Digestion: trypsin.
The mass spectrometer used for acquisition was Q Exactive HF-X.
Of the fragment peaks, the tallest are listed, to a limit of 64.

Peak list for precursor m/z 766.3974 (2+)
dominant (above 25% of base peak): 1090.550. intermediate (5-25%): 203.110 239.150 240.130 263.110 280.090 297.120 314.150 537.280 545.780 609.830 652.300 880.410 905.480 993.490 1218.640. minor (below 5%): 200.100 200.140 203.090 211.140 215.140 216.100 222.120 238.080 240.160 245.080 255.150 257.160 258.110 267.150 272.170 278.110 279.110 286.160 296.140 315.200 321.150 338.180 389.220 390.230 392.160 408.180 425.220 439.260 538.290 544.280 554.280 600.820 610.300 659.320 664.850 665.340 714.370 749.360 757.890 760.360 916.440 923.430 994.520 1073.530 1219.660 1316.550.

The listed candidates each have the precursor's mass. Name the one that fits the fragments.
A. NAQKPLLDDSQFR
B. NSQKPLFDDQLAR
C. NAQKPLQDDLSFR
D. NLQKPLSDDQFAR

A fits best. b and y ions matched in the spectrum: 9 for A, 0 for B, 7 for C and 0 for D.

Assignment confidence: 0.99
Fragment matches: 1090.550 (y9), 314.150 (b3), 537.280 (y4), 1218.640 (y10), 652.300 (y5), 880.410 (y7), 297.120 (b3-17), 609.830 (y10^2+), 545.780 (y9^2+), 993.490 (y8), 257.160 (internal QK), 296.140 (b3-18), 1073.530 (y9-17), 665.340 (y11-17^2+), 757.890 (precursor-17^2+), 600.820 (y10-18^2+), 554.280 (internal PLLDD), 425.220 (b4-17), 664.850 (y11-18^2+)